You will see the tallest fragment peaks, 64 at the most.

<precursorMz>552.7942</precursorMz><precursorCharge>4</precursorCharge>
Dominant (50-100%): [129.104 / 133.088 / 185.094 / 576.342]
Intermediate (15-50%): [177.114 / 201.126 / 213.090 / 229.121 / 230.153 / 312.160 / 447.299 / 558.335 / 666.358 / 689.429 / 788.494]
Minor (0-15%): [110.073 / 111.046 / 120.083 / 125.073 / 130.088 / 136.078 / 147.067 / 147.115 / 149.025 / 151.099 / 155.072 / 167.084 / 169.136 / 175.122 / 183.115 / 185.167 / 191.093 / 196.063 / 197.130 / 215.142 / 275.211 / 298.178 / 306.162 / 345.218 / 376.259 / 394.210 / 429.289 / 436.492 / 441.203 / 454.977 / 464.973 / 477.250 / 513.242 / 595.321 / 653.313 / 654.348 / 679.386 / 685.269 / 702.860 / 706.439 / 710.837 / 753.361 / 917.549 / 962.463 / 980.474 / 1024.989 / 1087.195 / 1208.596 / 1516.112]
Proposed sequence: DPVEDELHKEVEVIEATKK
Chance of being right: 0.99
Modifications: none | Calculated monoisotopic mass: 2207.1321 Da | Mass error: +7.0 ppm | Matched intensity: 66% | Bonds covered: 11 of 18 | Taxon: Homo sapiens | Precursor neutral mass: 2207.148 Da
Assigned peaks: 576.342: y5+ | 129.104: y1-H2O+ | 185.094: a2+ | 447.299: y4+ | 689.429: y6+ | 213.090: b2+ | 558.335: y5-H2O+ | 312.160: b3+ | 201.126: int(VE-CO) | 230.153: int(TK) | 229.121: int(VE) | 788.494: y7+ | 147.115: y1+ | 169.136: int(PV-CO) | 110.073: imm(H) | 376.259: y3+ | 441.203: b4+ | 710.837: b12++ | 917.549: y8+ | 275.211: y2+ | 197.130: int(PV) | 130.088: y1-NH3+ | 429.289: y4-H2O+ | 345.218: y6++

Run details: The origin of the sample is Homo sapiens. Peptides were generated by digestion with trypsin. Peptide fragmentation: HCD.